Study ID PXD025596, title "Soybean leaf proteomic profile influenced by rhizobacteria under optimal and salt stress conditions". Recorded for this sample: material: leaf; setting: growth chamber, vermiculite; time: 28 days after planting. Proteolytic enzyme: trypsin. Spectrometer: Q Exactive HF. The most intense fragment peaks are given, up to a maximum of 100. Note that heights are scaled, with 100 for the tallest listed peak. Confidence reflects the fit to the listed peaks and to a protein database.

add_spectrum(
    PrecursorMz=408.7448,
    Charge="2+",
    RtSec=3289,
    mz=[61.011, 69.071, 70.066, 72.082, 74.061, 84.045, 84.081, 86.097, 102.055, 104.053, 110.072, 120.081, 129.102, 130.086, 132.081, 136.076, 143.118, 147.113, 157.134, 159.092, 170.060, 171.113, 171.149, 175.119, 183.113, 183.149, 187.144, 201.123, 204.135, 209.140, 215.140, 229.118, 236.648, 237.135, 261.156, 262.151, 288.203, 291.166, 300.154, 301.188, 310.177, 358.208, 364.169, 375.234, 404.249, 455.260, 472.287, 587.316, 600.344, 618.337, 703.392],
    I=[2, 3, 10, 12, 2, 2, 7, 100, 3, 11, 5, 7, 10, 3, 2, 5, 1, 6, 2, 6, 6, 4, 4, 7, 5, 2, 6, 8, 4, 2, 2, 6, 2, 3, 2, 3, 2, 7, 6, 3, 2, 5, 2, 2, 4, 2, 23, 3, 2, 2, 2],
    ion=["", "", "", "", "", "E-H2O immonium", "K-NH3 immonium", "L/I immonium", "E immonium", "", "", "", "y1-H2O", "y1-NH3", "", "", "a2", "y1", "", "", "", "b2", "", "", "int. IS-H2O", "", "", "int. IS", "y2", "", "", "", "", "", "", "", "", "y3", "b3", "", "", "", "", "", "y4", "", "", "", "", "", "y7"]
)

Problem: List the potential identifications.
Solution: IGEIISGK (99%)

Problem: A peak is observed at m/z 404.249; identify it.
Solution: m/z 404.249 is y4: the last 4 residues (ISGK), charge 1+.

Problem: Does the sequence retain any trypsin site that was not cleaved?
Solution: There are none.